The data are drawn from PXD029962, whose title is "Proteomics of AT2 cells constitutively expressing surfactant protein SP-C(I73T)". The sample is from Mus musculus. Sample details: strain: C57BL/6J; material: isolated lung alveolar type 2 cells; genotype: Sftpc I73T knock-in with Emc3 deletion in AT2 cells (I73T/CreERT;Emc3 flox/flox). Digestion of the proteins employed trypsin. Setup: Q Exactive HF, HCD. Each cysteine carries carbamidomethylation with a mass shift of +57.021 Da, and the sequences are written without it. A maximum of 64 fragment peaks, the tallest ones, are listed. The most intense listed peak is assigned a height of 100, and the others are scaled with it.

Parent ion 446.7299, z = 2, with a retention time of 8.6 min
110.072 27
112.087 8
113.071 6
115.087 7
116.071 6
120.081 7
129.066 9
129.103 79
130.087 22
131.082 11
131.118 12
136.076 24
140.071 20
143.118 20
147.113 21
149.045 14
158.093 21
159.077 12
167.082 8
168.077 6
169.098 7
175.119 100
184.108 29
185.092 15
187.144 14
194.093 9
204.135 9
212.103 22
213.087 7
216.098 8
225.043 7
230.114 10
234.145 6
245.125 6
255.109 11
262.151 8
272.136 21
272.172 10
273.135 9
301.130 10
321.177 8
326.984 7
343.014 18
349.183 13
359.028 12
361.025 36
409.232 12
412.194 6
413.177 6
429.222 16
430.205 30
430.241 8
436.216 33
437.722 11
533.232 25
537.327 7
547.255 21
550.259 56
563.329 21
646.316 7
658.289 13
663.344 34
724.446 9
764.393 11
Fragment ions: 175.119 is y1, 262.151 is y2, 349.183 is y3, 436.216 is y4, 550.259 is y5, 663.344 is y6, 764.393 is y7, 230.114 is b2, 158.093 is y1-NH3, 245.125 is y2-NH3, 533.232 is y5-NH3, 646.316 is y6-NH3, 212.103 is b2-H2O, 213.087 is b2-NH3, 437.722 is parent-H2O^2, 112.087 is immonium R-NH3
Call: QTLNSSSR
Probability correct: 0.99
Alternative assignments: none
PTMs: none
Molecular formula: C34H61N13O15
Monoisotopic mass: 891.4410 Da
Mass error: +4.7 ppm
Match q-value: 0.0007
Order taken from the database: none